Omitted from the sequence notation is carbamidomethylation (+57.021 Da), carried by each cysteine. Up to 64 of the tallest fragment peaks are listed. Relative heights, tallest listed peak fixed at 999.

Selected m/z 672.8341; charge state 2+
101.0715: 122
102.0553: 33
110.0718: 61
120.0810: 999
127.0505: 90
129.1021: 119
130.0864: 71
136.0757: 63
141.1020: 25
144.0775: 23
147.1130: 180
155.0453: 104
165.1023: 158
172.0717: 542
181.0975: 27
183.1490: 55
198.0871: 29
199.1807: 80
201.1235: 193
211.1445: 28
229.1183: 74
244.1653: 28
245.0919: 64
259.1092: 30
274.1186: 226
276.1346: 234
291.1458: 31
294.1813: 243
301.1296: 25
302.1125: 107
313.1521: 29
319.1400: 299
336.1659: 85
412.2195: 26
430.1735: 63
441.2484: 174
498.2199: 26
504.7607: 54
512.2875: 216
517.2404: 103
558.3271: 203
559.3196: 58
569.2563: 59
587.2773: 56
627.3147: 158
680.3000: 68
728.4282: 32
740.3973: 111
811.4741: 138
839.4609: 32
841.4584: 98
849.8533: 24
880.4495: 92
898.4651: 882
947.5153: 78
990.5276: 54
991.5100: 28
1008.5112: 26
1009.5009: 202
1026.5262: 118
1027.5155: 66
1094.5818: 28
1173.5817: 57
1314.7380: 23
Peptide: GNFQGTLDAFFK
Confidence: 0.99
Formula: C63H89N15O18
Monoisotopic mass: 1343.6510 Da
Order not fixed by the main ion series: G1-N2, G5-T6
Identified fragments:
m/z 120.0810: imm(F)
m/z 898.4651: y8
m/z 172.0717: b2
m/z 319.1400: b3
m/z 294.1813: y2
m/z 276.1346: internal-FQ
m/z 512.2875: y4
m/z 1009.5009: y9-NH3
m/z 201.1235: internal-LD-CO
m/z 147.1130: y1
m/z 441.2484: y3
m/z 627.3147: y5
m/z 101.0715: imm(Q)
m/z 129.1021: y1-H2O
m/z 1026.5262: y9
m/z 740.3973: y6
m/z 302.1125: b3-NH3
m/z 155.0453: b2-NH3
m/z 880.4495: y8-H2O
m/z 229.1183: internal-LD
m/z 130.0864: y1-NH3
m/z 430.1735: b4-NH3
m/z 504.7607: y9-H2O++
m/z 291.1458: a3
m/z 1008.5112: y9-H2O
m/z 412.2195: y7-H2O++
m/z 301.1296: b3-H2O
m/z 144.0775: a2

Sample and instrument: Taxon: Homo sapiens. Sample details: run type: fraction series; strain: MHCC97H; material: cells; health: hepatocellular carcinoma; method: Q Exactive, data-dependent LC-MS/MS; fraction: fraction 15. For these spectra the fragmentation method was HCD.